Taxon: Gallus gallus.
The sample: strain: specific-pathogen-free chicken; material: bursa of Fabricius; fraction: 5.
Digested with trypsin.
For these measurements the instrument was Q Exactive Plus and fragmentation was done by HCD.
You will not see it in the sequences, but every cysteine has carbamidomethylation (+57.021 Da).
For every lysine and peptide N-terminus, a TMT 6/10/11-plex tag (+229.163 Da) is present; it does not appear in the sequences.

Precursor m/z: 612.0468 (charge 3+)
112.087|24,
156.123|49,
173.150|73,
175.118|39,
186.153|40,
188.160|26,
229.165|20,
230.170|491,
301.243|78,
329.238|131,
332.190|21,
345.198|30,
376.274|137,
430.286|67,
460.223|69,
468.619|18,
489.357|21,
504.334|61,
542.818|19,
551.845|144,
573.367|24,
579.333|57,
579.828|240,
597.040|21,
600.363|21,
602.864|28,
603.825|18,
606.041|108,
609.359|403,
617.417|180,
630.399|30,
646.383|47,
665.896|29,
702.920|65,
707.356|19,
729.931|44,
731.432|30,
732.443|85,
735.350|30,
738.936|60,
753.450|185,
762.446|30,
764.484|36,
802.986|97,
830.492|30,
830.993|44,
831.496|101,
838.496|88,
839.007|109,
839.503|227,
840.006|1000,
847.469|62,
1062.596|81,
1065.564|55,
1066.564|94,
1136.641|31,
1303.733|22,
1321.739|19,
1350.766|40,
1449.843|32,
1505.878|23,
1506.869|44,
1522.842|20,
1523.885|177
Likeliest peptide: VTLSKDDIQK
Reliability: almost certain
Lower-ranked matches: none in contention
Chemical formula: C73[13C]12H147N16[15N]3O24
Calculated mass: 1833.1180 Da
Share of listed intensity explained: 42%
Bond coverage: 9 of 9
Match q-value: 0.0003
Species: Gallus gallus
Fragment assignments: whole tag at 230.170, b7^2 at 609.359, y9^2 at 753.450, y3 at 617.417, b6^2 at 551.845, y1 at 376.274, b1 at 329.238, p-18^3 at 606.041, y4 at 732.443, a1 at 301.243, b2 at 430.286, y8^2 at 702.920, y5 at 847.469, y2 at 504.334, y7^2 at 646.383, b9^2 at 729.931, b4 at 630.399, b8^2 at 665.896, y6^2 at 602.864, y9 at 1505.878